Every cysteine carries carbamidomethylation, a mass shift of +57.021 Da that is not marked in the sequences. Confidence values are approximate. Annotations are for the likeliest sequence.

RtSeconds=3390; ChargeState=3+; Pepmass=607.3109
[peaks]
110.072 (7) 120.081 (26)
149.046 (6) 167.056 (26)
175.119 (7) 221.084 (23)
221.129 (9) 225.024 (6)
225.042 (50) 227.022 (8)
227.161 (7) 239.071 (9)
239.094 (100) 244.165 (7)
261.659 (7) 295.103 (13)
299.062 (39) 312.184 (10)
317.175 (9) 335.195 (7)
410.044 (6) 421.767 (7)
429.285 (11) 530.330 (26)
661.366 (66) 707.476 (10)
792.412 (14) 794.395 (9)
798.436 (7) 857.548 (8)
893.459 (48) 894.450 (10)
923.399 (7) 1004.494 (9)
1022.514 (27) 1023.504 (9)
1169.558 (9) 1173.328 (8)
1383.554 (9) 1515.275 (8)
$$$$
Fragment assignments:
m/z 175.119: y1 +R
m/z 530.330: y4 +EIL
m/z 661.366: y5 +M
m/z 792.412: y6 +M
m/z 893.459: y7 +T
m/z 1022.514: y8 +E
m/z 1169.558: y9 +F
m/z 798.436: b7
m/z 1004.494: y8-H2O
m/z 317.175: b6-H2O^2
m/z 110.072: immonium H
m/z 120.081: immonium F
Plausible peptides:
- HKGNITFETMMEILR	very strong
Mods: none | Calculated mass: 1818.9121 Da | Matched intensity: 37% | Bond coverage: 7 of 14

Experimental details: Derived from Homo sapiens. Cleaved with trypsin. Frag. method: HCD.